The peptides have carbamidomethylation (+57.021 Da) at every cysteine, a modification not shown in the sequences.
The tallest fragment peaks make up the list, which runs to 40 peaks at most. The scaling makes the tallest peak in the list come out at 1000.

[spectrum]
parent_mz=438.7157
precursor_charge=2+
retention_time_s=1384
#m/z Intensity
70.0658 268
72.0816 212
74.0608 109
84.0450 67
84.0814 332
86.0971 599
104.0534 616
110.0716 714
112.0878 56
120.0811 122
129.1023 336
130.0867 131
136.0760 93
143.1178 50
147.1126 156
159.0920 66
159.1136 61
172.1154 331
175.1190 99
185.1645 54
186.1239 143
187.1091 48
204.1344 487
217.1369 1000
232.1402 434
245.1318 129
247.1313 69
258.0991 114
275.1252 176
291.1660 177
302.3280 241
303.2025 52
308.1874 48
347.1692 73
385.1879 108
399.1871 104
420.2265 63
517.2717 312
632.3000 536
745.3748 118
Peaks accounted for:
217.1369	a2
104.0534	M immonium
86.0971	L/I immonium
632.3000	y6
232.1402	y2
517.2717	y5
245.1318	b2
175.1190	y1
347.1692	y3
112.0878	R-NH3 immonium
ID: MLDGIDGR
ID confidence: high
Modified residues: none | Monoisotopic mass: 875.4171 Da | Share of listed intensity explained: 43% | Cleavages seen: 5 of 7 | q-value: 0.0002 | Protein: Transketolase (QR46_3322, A0A132NRR6) | Residues: 1-8 | Order not fixed by the main ion series: M1-L2, G4-I5

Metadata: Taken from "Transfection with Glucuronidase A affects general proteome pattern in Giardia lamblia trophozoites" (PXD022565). Species sampled: Giardia duodenalis assemblage B. The sample: strain: WBC6; material: trophozoites; genotype: wild type (untransfected); medium: modified TYI-S-33. The enzyme used for digestion was trypsin. Fragmentation by HCD; spectra measured on Q Exactive HF.